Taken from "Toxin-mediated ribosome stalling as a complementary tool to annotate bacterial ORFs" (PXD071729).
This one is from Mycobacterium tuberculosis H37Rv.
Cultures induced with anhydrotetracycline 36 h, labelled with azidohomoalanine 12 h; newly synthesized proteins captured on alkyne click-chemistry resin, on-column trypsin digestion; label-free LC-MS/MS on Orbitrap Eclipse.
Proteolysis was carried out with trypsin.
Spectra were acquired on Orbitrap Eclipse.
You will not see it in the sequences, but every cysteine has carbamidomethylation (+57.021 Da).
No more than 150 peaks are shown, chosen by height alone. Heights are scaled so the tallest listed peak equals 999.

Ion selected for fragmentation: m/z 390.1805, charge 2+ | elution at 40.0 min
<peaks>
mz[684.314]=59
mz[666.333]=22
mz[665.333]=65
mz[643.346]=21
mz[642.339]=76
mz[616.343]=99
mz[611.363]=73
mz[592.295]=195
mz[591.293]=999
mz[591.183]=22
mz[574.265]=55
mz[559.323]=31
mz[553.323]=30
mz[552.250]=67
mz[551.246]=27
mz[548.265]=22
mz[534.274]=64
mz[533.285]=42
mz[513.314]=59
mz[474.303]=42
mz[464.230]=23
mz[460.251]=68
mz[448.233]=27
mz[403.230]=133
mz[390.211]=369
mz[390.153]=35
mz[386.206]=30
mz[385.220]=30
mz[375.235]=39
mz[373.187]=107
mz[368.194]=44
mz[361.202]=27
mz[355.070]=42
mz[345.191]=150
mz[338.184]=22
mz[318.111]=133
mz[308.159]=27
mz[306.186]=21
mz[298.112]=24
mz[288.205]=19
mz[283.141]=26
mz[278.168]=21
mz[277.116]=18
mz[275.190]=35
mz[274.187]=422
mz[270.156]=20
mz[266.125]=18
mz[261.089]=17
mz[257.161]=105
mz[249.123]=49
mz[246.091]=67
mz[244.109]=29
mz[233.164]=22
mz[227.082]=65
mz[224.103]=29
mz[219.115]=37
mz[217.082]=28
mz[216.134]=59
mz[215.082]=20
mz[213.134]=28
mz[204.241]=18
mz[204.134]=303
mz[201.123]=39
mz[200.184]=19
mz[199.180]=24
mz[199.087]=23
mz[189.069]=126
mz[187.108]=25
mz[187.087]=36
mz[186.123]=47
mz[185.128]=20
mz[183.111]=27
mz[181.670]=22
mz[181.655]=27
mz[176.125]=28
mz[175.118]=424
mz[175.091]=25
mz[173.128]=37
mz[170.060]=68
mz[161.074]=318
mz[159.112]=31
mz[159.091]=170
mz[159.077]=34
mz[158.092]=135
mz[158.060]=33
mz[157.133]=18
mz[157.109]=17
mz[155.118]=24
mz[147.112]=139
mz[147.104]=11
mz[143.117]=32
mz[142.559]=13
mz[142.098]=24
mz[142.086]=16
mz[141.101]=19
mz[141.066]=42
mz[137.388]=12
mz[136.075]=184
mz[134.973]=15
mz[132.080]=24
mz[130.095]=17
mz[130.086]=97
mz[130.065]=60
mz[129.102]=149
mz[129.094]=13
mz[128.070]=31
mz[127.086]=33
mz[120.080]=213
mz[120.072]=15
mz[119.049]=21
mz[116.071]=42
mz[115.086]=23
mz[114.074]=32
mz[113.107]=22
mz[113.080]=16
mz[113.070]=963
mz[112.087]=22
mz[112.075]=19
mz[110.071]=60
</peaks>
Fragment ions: 175.118 [y1 +R]; 274.187 [y2 +V]; 403.230 [y3 +E]; 534.274 [y4 +M]; 591.293 [y5 +G]; 189.069 [b2 +GM]; 246.091 [b3 +G]; 157.109 [y1-H2O]; 158.092 [y1-NH3]; 257.161 [y2-NH3]; 385.220 [y3-H2O]; 386.206 [y3-NH3]; 574.265 [y5-NH3]; 161.074 [a2]; 318.111 [int. GME]; 112.087 [immonium R-NH3]; 275.190 [y2 M+1]; 592.295 [y5 M+1]
Top hit: GMGMEVR
Est. probability: 0.99
PTMs: none | Monoisotopic mass: 778.3466 Da | Bond coverage: 5 of 6 | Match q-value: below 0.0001 | From protein: Probable fatty acid synthase Fas (Fatty acid synthetase) (fas, P95029) | Neutral mass: 778.346 Da | Residues whose order the peaks leave open: G1-M2